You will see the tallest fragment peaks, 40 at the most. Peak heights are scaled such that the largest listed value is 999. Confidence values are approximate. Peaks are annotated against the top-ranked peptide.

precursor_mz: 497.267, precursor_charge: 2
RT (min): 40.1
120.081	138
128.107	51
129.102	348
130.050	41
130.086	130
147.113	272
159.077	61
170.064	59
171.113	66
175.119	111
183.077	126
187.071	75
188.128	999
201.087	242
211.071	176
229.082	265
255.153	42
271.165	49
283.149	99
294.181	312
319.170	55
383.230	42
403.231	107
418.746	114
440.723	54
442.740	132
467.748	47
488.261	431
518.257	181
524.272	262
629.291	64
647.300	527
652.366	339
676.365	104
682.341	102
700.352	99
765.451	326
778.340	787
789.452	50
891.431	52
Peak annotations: precursor-H2O++ at 488.261, y1-H2O at 129.102, y5 at 652.366, y6 at 765.451, y2 at 294.181, y1 at 147.113, b2 at 229.082, y4 at 524.272, a2 at 201.087, b2-H2O at 211.071, imm F at 120.081, y1-NH3 at 130.086, y7++ at 418.746, b6-H2O at 682.341, b6 at 700.352, y6++ at 383.230, a1 at 130.050
Suggested sequence: (+42.01)-DALKTEFK
Assignment confidence: confident
Elemental formula: C45H72N10O15 | Monoisotopic mass: 992.5179 Da | Intensity explained: 48% | Stretches of unproven order: T5-E6

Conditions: Species of origin: Homo sapiens. The enzyme used for digestion was trypsin. Tandem mass spectra were obtained by HCD.